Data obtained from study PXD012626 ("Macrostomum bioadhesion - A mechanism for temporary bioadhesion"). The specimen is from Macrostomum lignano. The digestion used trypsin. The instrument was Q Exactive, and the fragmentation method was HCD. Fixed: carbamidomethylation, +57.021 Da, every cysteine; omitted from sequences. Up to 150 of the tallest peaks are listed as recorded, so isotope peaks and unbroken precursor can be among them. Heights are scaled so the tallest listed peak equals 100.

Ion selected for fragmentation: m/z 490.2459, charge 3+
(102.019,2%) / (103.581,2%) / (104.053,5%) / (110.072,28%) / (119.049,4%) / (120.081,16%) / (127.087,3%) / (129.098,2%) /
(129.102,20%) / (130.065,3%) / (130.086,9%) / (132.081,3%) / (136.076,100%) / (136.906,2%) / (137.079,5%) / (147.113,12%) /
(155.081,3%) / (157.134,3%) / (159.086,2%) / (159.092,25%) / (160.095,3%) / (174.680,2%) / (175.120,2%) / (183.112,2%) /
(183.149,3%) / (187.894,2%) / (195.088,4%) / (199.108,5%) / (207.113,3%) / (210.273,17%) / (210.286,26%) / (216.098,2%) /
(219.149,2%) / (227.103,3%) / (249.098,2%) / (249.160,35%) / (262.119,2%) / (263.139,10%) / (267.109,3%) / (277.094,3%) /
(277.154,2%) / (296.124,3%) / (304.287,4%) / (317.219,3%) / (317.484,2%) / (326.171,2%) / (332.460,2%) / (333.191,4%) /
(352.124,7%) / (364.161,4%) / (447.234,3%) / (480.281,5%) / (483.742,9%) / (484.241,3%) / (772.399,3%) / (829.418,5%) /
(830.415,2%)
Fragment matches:
147.113,y1
333.191,y2
447.234,y3
772.399,y6
829.418,y7
483.742,y8 2+
277.154,b2
129.102,y1-H2O
130.086,y1-NH3
249.160,a2
127.087,GP-CO internal
155.081,GP internal
195.088,HG internal
199.108,PE-CO internal
227.103,PE internal
249.098,EH-H2O internal
267.109,EH internal
326.171,PLD internal
364.161,PEH internal
110.072,imm H
136.076,imm Y
159.092,imm W
137.079,imm Y isotope
160.095,imm W isotope
484.241,y8 2+ isotope
830.415,y7 isotope
Top candidate: YLPEHGPLDNWK
Estimated confidence: firm
Modified residues: none
Molecular formula: C69H97N17O19
Calculated monoisotopic mass: 1467.7147 Da
Share of listed intensity explained: 67%
Bond coverage: 7 of 11
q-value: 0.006
Order not fixed by the main ion series: Y1-L2, P3-E4, P7-D9